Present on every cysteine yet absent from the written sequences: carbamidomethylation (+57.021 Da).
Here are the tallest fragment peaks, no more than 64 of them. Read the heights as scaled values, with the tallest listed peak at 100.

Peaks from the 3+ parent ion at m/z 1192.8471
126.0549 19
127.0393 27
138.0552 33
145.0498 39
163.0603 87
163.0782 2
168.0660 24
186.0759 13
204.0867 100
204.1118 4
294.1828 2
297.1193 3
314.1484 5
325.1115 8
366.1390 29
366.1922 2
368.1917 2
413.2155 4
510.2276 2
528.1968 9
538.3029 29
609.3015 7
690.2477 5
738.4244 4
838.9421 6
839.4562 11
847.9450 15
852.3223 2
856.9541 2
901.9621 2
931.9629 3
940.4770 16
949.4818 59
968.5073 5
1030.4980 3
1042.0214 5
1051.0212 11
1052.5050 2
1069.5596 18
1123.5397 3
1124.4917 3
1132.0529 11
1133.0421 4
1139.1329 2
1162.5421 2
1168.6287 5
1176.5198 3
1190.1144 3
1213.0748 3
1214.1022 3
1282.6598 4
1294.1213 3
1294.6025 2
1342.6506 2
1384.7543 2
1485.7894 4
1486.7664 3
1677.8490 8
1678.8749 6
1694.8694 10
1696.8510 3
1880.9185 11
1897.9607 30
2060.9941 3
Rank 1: QGQVNVTETSLPFFK with an N-glycan of about 1882 Da, composition not settled
Posterior probability: 90%
Labelled peaks: 204.09: oxonium HexNAc | 949.48: Y1(2+) | 138.06: oxonium HexNAc fragment | 1897.96: Y1 | 366.14: oxonium HexHexNAc | 538.30: y4 | 168.07: oxonium HexNAc-2H2O | 1069.56: y9 | 847.95: Y0(2+) | 186.08: oxonium HexNAc-H2O | 839.46: y7 | 1051.02: Y2(2+) | 1132.05: Y3(2+) | 1694.87: Y0 | 528.20: oxonium Hex2HexNAc | 609.30: b6-NH3 | 968.51: y8 | 1168.63: y10 | 314.15: b3 | 1282.66: y11 | 413.22: b4 | 738.42: y6 | 1294.12: Y5(2+) | 297.12: b3-NH3 | 1213.07: Y4(2+) | 294.18: y2 | 510.23: b5-NH3

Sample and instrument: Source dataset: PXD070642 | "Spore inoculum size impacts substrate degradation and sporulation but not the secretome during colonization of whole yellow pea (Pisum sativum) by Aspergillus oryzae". Species in the dataset: Lathyrus oleraceus and Aspergillus oryzae RIB40. The sample: material: aqueous extract of colonized pea; time: 7 days; medium: whole yellow pea (solid-state fermentation). Proteins were subjected to digestion with trypsin. Tandem mass spectra were obtained on Orbitrap Exploris 480.